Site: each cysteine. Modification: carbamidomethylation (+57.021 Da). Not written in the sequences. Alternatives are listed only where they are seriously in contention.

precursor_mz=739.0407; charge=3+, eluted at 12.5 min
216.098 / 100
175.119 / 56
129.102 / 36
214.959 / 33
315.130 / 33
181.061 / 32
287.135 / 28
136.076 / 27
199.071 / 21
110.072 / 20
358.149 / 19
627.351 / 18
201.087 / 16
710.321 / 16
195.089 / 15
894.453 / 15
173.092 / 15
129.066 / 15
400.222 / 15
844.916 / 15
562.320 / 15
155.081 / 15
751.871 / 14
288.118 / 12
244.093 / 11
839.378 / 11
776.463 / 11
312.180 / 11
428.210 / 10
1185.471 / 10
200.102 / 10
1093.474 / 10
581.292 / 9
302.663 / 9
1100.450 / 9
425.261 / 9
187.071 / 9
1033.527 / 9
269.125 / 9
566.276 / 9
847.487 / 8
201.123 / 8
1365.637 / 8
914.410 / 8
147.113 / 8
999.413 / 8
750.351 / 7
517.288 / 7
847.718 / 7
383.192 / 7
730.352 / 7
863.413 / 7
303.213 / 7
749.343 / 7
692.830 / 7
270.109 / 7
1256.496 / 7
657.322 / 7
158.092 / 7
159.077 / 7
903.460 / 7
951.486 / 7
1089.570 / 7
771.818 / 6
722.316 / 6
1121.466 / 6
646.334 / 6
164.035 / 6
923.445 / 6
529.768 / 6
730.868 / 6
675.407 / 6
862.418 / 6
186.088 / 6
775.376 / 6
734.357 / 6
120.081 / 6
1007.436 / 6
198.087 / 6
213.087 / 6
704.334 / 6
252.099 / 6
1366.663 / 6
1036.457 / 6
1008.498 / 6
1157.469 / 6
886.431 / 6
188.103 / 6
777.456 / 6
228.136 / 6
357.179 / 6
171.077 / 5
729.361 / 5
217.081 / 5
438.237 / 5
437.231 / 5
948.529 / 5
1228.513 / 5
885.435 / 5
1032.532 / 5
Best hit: AGADIVSVHCEQTATIHLHR (99%)
Theoretical neutral mass: 2214.0964 Da | Precursor error: +1.8 ppm | Matched intensity: 29% | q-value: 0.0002 | Organism: Brachypodium distachyon | Neutral mass: 2214.100 Da
Fragment ions:
* 175.119 = y(1)
* 315.130 = b(4)
* 287.135 = a(4)
* 110.072 = imm(H)
* 894.453 = y(15)++
* 129.066 = b(2)
* 400.222 = a(5)
* 844.916 = y(14)++
* 562.320 = y(4)
* 751.871 = y(12)++
* 244.093 = internal GAD
* 776.463 = y(6)
* 312.180 = y(2)
* 428.210 = b(5)
* 200.102 = b(3)
* 425.261 = y(3)
* 847.487 = y(7)
* 158.092 = y(1)-NH3
* 675.407 = y(5)
* 1008.498 = y(17)++
* 357.179 = internal GADI
* 948.529 = y(8)
* 885.435 = y(15)-H2O++

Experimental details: The sample material stems from Brachypodium distachyon. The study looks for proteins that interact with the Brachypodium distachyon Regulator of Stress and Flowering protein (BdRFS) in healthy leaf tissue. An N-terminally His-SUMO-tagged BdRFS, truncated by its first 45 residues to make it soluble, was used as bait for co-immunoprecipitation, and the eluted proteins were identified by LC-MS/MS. Recorded for this sample: material: leaf; health: healthy; extract: co-immunoprecipitation eluate, in-gel trypsin digest. Digestion was done with trypsin. Setup: Q Exactive HF, HCD.